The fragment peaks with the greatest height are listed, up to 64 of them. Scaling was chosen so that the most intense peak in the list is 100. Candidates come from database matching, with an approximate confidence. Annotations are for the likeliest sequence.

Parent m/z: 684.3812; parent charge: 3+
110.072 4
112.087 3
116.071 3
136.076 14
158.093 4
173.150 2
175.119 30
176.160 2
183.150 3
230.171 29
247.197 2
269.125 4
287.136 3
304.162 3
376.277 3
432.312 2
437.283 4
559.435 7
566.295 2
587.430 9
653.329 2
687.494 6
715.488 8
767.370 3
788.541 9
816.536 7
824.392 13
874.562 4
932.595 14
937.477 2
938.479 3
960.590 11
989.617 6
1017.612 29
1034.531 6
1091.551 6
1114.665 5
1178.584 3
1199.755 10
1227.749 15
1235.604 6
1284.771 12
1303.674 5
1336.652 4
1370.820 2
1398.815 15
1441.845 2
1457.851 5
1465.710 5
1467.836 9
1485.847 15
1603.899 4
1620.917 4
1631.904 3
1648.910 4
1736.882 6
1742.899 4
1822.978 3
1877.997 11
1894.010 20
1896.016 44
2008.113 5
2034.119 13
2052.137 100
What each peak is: 175.12 (y1), 304.16 (y2), 566.30 (y4), 653.33 (y5), 767.37 (y6), 824.39 (y7), 937.48 (y8), 1034.53 (y9), 1091.55 (y10), 1178.58 (y11), 1235.60 (y12), 1336.65 (y13), 587.43 (b1), 715.49 (b2), 816.54 (b3), 437.28 (b4^2+), 960.59 (b5), 1017.61 (b6), 1114.67 (b7), 1227.75 (b8), 1284.77 (b9), 1398.82 (b10), 1485.85 (b11), 1648.91 (b12), 158.09 (y1-NH3), 287.14 (y2-NH3), 1467.84 (b11-H2O), 559.44 (a1), 687.49 (a2), 788.54 (a3), 932.60 (a5), 989.62 (a6), 1199.76 (a8), 1370.82 (a10), 1457.85 (a11), 1620.92 (a12), 112.09 (Imm-R-NH3), 136.08 (Imm-Y), 230.17 (intact tag), 938.48 (y8 isotope)
Match: [TMT6plex]-K[TMT6plex]QTGSGPLGNSYVER
Est. probability: 0.99
Elemental formula: C83[13C]8H149N23[15N]2O28; Monoisotopic mass: 2050.1213 Da; Explained intensity: 57%; Cleavages seen: 14 of 14; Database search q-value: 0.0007; From protein: Death domain-associated protein 6 (DAXX, Q9UER7); Organism: Homo sapiens; Neutral mass: 2050.122 Da; Stretches of unproven order: none

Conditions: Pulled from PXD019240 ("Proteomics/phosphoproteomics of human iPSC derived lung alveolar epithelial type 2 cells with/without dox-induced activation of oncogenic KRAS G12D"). The origin of the sample is Homo sapiens. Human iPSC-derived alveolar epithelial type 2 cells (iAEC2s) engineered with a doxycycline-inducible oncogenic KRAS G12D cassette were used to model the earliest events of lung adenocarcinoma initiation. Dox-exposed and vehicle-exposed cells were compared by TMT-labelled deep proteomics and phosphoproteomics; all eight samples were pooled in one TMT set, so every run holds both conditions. Recorded for this sample: strain: iPSC line with NKX2-1 GFP and SFTPC tdTomato reporters; material: iPSC-derived alveolar epithelial type 2 cells; genotype: doxycycline-inducible KRAS G12D in AAVS1; extract: whole proteome; tmt mix: doxycycline vs vehicle. The peptides result from digestion with trypsin. Source instrument: Q Exactive HF-X. Charge deconvolution was applied to those fragments whose charge was readable.